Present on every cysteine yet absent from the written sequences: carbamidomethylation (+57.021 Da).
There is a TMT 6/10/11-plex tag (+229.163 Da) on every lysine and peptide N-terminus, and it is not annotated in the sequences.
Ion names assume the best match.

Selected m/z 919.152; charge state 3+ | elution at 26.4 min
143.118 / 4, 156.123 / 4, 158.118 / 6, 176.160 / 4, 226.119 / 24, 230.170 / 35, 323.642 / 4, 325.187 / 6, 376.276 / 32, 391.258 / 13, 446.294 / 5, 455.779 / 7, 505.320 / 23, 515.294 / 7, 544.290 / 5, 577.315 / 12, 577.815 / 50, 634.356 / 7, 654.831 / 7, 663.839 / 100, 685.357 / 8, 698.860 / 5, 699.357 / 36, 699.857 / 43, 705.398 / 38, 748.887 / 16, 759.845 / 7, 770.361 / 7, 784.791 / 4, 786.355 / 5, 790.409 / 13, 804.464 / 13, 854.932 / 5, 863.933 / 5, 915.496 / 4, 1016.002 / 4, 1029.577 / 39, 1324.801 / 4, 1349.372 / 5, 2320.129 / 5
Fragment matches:
- y1, 376.276
- y2, 505.320
- y3, 634.356
- y4, 705.398
- y5, 804.464
- y7, 1029.577
- y7++, 515.294
- b3++, 391.258
- b4++, 455.779
- b6++, 577.815
- b8++, 663.839
- b9++, 699.357
- b10++, 748.887
- b12++, 863.933
- y6-NH3, 915.496
- b8-H2O++, 654.831
- b11-H2O++, 790.409
- b12-H2O++, 854.932
- PQ internal, 226.119
- PQV internal, 325.187
- intact tag, 230.170
- b9++ iso1, 699.857
Best candidate: KGHEEN(deam)GDAVTEPQVAEEK - 98%
Formula: C109[13C]12H194N27[15N]3O42
Calculated mass: 2754.4281 Da
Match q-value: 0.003
Source protein: ATP-binding cassette sub-family F member 2 (Abcf2, Q99LE6)
Protein positions: 25-43
Species: Mus musculus
Precursor neutral mass: 2754.434 Da

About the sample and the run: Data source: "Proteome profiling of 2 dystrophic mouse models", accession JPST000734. Derived from Mus musculus. Conditions of this sample: strain: C57BL/6 background; material: tibialis anterior muscle; health: mixed: healthy and Duchenne muscular dystrophy models; time: 80 weeks of age; multiplexed genotypes: wild type, mdx, mdx52 (3 mice each); fraction: IEF fraction 35. Digestion protease: trypsin. Acquired on Q Exactive with HCD.